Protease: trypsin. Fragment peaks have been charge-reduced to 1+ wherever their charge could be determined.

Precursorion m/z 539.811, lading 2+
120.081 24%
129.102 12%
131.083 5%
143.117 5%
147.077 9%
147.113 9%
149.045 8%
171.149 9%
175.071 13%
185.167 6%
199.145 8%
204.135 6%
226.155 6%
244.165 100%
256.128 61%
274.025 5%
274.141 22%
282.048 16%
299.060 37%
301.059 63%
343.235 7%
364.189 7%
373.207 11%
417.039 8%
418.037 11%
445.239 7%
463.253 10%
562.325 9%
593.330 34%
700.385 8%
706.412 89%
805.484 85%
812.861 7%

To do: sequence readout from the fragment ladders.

The precursor at m/z 539.811 with charge 2+ has a neutral mass of 1077.607 Da.

y fragments, read from the C-terminus, starting with one water and one proton (19.018):
y1 147.113: +128.095 = K
y2 244.165: +97.052 = P
y3 343.235: +99.070 = V
y5 593.330: +250.095 = a gap, perhaps S + Y
y6 706.412: +113.082 = L/I
y7 805.484: +99.072 = V
From the last y ion to the intact peptide (MH+): 273.13 = a gap, perhaps C(+57.02) + L/I, or S + W

b ladder (N-terminus first), start = proton (1.007):
b2 175.071: +174.064 = a gap consistent with S + S
b3 274.141: +99.070 = V
b4 373.207: +99.066 = V

From these steps alone: [gap 174.064]VVL[gap 250.095]VPK. Read L as L or I.

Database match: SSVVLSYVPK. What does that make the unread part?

174.064: SS, 174.064 by calculation
250.095: SY, 250.095 by calculation
Its calculated mass is 1077.607 Da, and the precursor gives 1077.607.

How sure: firm
Assigned peaks: 129.102 y1-H2O | 147.077 a2 | 147.113 y1 | 171.149 int(VV-CO) | 175.071 b2 | 199.145 int(VV) | 226.155 y2-H2O | 244.165 y2 | 256.128 b3-H2O | 274.141 b3 | 343.235 y3 | 364.189 int(LSY) | 373.207 b4 | 463.253 int(VLSY) | 593.330 y5 | 706.412 y6 | 805.484 y7